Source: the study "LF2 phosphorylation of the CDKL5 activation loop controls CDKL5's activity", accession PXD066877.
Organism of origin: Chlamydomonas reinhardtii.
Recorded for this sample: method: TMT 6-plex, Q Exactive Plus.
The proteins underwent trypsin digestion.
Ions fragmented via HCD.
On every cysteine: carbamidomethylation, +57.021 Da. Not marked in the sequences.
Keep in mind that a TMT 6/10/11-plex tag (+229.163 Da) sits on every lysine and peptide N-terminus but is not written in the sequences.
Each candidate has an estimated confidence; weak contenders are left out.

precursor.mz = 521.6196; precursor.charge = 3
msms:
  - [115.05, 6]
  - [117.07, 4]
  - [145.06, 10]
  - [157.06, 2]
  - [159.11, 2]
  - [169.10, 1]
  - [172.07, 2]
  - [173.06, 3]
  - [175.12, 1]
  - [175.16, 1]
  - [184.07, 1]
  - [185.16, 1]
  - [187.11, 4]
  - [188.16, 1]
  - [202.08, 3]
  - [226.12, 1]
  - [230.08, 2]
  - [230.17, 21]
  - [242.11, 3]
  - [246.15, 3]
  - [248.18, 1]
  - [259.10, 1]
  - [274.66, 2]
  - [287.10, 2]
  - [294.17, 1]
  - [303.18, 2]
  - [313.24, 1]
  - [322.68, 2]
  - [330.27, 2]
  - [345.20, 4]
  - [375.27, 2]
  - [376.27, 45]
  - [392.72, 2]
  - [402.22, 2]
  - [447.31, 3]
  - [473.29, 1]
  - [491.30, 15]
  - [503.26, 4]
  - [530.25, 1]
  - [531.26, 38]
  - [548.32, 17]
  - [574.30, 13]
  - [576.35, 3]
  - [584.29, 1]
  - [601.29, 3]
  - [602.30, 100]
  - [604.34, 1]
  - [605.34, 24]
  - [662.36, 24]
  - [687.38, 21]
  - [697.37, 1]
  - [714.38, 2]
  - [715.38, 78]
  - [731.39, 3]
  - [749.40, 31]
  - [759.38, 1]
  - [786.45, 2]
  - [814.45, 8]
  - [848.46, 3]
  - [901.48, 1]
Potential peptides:
1. DGEALVSGGGDK, 0.99
Calculated monoisotopic mass: 1561.8353 Da | Mass error: +1.0 ppm | Explained intensity: 94% | Observed mass: 1561.837 Da | Order not shown by the fragments: none
Assignments:
115.05	internal GG
117.07	internal SG-CO
145.06	internal SG
159.11	internal VS-CO
169.10	internal VS-H2O
172.07	internal GGG
173.06	internal GD
184.07	internal SGG-H2O
187.11	internal VS
202.08	internal SGG
230.08	internal GGD
230.17	cleaved tag
246.15	y(2) 2+
259.10	internal SGGG
274.66	y(3) 2+
287.10	internal GGGD
294.17	y(4)-H2O 2+
303.18	y(4) 2+
322.68	y(5)-H2O 2+
345.20	b(1)
376.27	y(1)
402.22	b(2)
473.29	y(2)-H2O
491.30	y(2)
503.26	a(3)
531.26	b(3)
548.32	y(3)
574.30	a(4)
584.29	b(4)-H2O
602.30	b(4)
605.34	y(4)
662.36	y(5)
687.38	a(5)
697.37	b(5)-H2O
715.38	b(5)
731.39	y(6)-H2O
749.40	y(6)
786.45	a(6)
814.45	b(6)
848.46	y(7)
901.48	b(7)